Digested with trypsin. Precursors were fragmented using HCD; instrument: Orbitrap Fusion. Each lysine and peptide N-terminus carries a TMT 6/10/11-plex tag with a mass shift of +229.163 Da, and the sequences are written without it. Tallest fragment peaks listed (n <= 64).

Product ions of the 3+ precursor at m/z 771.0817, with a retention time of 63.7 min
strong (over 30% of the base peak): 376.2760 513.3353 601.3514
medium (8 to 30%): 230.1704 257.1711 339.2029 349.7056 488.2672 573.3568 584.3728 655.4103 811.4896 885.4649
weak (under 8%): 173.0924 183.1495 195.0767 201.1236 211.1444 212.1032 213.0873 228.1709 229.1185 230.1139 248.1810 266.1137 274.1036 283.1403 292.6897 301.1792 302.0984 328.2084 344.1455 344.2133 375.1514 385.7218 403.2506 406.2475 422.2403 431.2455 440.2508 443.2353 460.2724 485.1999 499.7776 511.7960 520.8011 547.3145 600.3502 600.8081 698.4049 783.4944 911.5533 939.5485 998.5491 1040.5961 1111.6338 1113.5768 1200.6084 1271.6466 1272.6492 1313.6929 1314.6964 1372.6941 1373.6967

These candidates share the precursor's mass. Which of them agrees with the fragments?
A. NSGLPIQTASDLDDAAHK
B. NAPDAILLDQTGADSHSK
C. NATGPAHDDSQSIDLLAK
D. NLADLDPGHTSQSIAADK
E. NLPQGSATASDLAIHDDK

A
For the b and y ions, the match counts are 27 for A, 2 for B, 2 for C, 2 for D and 7 for E.

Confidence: 99%
Peak annotations: int(TA) = 173.0924, int(LP-CO) = 183.1495, int(DL-CO) = 201.1236, int(LP) = 211.1444, int(QT-H2O) = 212.1032, int(DL) = 229.1185, int(QT) = 230.1139, tag ion = 230.1704, y2++ = 257.1711, int(ASD) = 274.1036, y3++ = 292.6897, int(DDA) = 302.0984, y4++ = 328.2084, int(PIQ) = 339.2029, int(DLD) = 344.1455, b1+ = 344.2133, int(TASD) = 375.1514, y1+ = 376.2760, y5++ = 385.7218, a2+ = 403.2506, b2+ = 431.2455, int(PIQT) = 440.2508, y6++ = 443.2353, a3+ = 460.2724, b3+ = 488.2672, y7++ = 499.7776, y2+ = 513.3353, a4+ = 573.3568, y3+ = 584.3728, y9++ = 600.8081, b4+ = 601.3514, y4+ = 655.4103, b5+ = 698.4049, a6+ = 783.4944, b6+ = 811.4896, y6+ = 885.4649, a7+ = 911.5533, b7+ = 939.5485, y7+ = 998.5491, b8+ = 1040.5961, b9+ = 1111.6338, y8+ = 1113.5768, y9+ = 1200.6084, y10+ = 1271.6466, y10+ isotope = 1272.6492, b11+ = 1313.6929, b11+ isotope = 1314.6964, y11+ = 1372.6941, y11+ isotope = 1373.6967